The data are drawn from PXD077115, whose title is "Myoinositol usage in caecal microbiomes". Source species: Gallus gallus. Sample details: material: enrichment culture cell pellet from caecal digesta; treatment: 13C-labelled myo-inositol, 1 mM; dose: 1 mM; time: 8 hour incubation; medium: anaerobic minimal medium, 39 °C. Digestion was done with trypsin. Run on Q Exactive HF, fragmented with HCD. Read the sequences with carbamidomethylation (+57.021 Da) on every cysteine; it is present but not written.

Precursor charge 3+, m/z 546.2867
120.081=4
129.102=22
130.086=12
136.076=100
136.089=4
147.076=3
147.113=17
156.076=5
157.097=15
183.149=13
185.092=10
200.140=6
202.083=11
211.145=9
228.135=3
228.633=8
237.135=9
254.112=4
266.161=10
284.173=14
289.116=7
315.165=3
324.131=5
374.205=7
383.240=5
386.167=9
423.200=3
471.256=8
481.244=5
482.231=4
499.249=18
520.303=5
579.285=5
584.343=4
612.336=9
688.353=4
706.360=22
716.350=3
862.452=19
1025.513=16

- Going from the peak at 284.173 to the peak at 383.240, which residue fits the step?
  The gap amounts to 99.067; the matching residue is valine (V) at residue mass 99.068.

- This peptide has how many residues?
  Length: 15 residues.

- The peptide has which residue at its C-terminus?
  Lysine, written K.

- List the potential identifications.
  LPSSNIYGVGEHVHK
Estimated probability: 99%
Runners-up: n/a

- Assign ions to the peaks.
  147.113 y1, 284.173 y2, 383.240 y3, 520.303 y4, 706.360 y6, 862.452 y8, 1025.513 y9, 211.145 b2, 499.249 b5, 612.336 b6, 129.102 y1-H2O, 130.086 y1-NH3, 266.161 y2-H2O, 688.353 y6-H2O, 481.244 b5-H2O, 482.231 b5-NH3, 183.149 a2, 471.256 a5, 584.343 a6, 157.097 int GV, 185.092 int PS, 200.140 int NI-CO, 202.083 int SN, 228.135 int NI, 237.135 int HV, 289.116 int SSN, 315.165 int SNI, 324.131 int GEH, 386.167 int PSSN, 423.200 int VGEH, 136.076 immonium Y

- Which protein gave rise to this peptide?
  alpha-glucosidase (SI, A0A8V0X7U5), residues 214 to 228.

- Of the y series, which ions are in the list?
  y1, y2, y3, y4, y6, y8 and y9.

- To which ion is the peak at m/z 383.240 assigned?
  Ion y3 is the peak at m/z 383.240: the last 3 residues (VHK), charge 1+.